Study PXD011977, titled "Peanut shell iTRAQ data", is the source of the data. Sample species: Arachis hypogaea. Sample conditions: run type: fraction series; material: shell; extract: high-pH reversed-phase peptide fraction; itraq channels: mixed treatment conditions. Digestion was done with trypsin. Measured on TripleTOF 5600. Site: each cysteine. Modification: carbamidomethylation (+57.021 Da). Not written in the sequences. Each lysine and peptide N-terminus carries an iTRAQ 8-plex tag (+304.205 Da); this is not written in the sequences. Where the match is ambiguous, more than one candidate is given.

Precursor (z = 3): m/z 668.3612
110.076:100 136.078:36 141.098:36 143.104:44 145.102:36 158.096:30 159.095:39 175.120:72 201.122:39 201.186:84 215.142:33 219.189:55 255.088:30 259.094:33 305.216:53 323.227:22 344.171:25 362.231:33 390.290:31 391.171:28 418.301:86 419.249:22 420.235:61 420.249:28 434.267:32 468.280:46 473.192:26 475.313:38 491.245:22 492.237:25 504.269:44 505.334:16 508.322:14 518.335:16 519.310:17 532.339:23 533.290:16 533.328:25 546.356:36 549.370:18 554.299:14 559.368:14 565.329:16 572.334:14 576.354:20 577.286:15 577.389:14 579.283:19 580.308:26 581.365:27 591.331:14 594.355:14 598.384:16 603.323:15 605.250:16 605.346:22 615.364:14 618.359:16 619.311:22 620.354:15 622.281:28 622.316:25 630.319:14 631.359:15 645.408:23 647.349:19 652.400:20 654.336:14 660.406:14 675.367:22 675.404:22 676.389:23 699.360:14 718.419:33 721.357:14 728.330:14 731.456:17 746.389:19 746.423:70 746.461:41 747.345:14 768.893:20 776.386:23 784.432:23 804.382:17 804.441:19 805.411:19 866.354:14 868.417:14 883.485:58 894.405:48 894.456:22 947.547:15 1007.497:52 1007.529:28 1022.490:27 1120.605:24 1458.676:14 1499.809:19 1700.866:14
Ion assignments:
b1+	418.301
y1+	175.120
b4+	746.423
b5+	883.485
tag ion	305.216
y4+	504.269
b2+	546.356
y8+	1007.529
y9+	1120.605
y5+	619.311
b3+	675.404
b10+	1499.809
b8-NH3++	620.354
Putative IDs:
* IQEAHLIFQDLSER - 99%
Molecular formula: C82[13C]7H143N24[15N]O27
Calculated mass: 2002.0790 Da
Precursor error: -8.6 ppm
Measured neutral mass: 2002.062 Da
Residues whose order the peaks leave open: I7-Q9, L11-E13